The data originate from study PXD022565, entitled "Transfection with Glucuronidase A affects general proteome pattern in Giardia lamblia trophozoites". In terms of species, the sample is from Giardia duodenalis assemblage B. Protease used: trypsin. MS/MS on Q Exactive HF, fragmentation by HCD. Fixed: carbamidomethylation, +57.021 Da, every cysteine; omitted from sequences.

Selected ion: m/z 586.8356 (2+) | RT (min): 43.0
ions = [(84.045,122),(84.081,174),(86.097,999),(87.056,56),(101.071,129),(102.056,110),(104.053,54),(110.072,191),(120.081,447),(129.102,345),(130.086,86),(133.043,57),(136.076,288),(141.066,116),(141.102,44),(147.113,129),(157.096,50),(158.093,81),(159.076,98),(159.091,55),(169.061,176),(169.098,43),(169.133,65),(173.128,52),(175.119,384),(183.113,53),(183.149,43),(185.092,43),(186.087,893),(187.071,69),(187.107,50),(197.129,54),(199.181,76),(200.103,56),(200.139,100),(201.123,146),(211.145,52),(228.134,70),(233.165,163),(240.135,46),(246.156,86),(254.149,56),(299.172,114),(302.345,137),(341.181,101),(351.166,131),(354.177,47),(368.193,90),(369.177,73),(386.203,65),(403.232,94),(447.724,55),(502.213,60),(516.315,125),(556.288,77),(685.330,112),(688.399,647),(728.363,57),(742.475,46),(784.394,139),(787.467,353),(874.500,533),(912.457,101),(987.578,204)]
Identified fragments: 175.12 y1 +R; 403.23 y3 +LD; 516.32 y4 +L; 688.40 y6 +TA; 787.47 y7 +V; 874.50 y8 +S; 987.58 y9 +L; 186.09 b2 +AN; 299.17 b3 +L; 386.20 b4 +S; 169.06 b2-NH3; 368.19 b4-H2O; 369.18 b4-NH3; 158.09 a2; 169.10 internal-SV-H2O; 173.13 internal-LS-CO; 183.11 internal-LS-H2O; 187.11 internal-SV; 200.14 internal-NL-CO; 201.12 internal-LS; 228.13 internal-NL; 86.10 immonium L/I; 87.06 immonium N
Top hit: ANLSVTALLDR, near certain
Error: +0.5 ppm | Explained intensity: 55% | Residues the ladder does not order: A1-N2, T6-A7, L9-D10